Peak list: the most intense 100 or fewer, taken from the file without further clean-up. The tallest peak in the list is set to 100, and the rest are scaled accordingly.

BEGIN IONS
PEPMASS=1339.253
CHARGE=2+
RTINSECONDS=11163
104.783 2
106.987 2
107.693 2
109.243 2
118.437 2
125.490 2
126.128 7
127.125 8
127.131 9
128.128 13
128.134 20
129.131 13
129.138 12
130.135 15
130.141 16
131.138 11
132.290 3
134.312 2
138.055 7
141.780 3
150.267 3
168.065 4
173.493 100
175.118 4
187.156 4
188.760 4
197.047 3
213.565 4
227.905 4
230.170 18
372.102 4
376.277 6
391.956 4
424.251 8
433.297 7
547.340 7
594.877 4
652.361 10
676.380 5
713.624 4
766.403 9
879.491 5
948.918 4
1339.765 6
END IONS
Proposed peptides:
- (tmt)-GHLDNISNNLLIGAINIENGK(tmt), 0.90
Modified residues: a TMT 6/10/11-plex tag on the N-terminus and a TMT 6/10/11-plex tag on K21; Neutral mass: 2676.491 Da; Order taken from the database: G1-H2, L3-D4, S7-I17
Fragment matches: y1 = 376.277, y2 = 433.297, y3 = 547.340, y4 = 676.380, b2 = 424.251, b4 = 652.361, b5 = 766.403, b6 = 879.491, whole tag = 230.170, reporter = 126.128, reporter = 127.125, reporter = 127.131, reporter = 128.128, reporter = 128.134, reporter = 129.131, reporter = 129.138, reporter = 130.135, reporter = 130.141, reporter = 131.138

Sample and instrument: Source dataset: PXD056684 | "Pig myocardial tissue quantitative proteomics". Sample source (organism): Sus scrofa domesticus. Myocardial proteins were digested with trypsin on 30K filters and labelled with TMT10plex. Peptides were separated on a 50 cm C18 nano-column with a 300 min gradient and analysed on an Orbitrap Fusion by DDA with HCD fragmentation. The sample: strain: Large White; material: myocardial tissue. The proteins underwent trypsin digestion. How were the spectra acquired? On Orbitrap Fusion, using HCD.